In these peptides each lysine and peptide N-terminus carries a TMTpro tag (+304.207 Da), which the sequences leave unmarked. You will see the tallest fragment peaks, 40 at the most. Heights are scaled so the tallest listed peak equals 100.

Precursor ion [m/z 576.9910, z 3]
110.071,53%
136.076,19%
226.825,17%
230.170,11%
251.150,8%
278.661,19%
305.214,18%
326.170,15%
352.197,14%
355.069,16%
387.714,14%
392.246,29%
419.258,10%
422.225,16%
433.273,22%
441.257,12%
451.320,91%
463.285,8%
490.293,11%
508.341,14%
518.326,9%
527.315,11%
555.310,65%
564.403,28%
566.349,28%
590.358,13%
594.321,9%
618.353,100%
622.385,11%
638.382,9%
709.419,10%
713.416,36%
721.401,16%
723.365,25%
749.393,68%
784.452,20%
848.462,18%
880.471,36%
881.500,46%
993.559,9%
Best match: QGQMVPAFDK
Confidence: 0.99
Modifications: only the fixed ones | Molecular formula: C65[13C]14H127N15[15N]4O21S | Calculated monoisotopic mass: 1727.9526 Da | Matched intensity: 51% | Bonds covered: 9 of 9 | Observed mass: 1727.951 Da
Identified fragments: {"y1": 451.32, "y2": 566.35, "y3": 713.42, "y4": 784.45, "y5": 881.50, "y5^2": 441.26, "b1": 433.27, "b2": 490.29, "b3": 618.35, "b4": 749.39, "b5": 848.46, "a3": 590.36, "a4": 721.40, "tag ion": 305.21}

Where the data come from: The peptides come from proteins digested with trypsin. Acquired on Orbitrap Fusion Lumos.